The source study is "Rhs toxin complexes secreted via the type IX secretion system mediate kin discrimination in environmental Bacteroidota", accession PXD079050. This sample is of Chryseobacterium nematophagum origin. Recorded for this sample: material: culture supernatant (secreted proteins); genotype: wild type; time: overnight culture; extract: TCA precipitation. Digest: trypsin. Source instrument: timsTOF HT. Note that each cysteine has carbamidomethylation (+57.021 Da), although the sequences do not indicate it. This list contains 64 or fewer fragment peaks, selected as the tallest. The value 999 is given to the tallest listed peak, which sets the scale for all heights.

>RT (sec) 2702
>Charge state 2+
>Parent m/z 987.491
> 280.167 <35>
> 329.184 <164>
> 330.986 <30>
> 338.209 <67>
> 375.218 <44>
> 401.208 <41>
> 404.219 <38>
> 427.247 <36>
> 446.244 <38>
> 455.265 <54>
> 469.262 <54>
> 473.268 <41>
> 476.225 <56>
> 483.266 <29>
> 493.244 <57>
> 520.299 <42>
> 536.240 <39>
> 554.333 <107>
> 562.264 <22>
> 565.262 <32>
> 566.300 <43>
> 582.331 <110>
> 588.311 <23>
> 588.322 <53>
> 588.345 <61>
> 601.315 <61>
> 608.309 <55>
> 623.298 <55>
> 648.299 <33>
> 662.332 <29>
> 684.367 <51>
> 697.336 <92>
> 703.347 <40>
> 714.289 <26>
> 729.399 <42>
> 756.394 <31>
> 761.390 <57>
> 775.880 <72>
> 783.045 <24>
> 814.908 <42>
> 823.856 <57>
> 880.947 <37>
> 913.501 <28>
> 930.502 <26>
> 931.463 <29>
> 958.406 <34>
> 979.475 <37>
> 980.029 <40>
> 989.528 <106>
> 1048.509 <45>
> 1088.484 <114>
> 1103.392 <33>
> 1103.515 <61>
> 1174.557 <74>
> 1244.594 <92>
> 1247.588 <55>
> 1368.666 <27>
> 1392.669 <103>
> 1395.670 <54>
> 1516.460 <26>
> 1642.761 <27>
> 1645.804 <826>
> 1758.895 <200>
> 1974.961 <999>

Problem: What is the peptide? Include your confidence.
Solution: TNLPGVFAAGDVQ(deam)DHIYR (prob. 98%)

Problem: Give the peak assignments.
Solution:
* 1645.804 = y15
* 1758.895 = y16
* 329.184 = b3
* 582.331 = b6
* 554.333 = a6
* 1392.669 = y12
* 1174.557 = y10
* 1103.515 = y9
* 623.298 = y11++
* 455.265 = a5
* 588.322 = y4
* 729.399 = b7
* 814.908 = y15-NH3++
* 703.347 = y5
* 483.266 = b5
* 931.463 = y7
* 1368.666 = b14-H2O

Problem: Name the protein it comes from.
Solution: Thioredoxin reductase (trxB, A0A3M7TGU9), residues 272 to 289.

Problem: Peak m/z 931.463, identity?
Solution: The ion y7 accounts for m/z 931.463: the last 7 residues (VQDHIYR), charge 1+.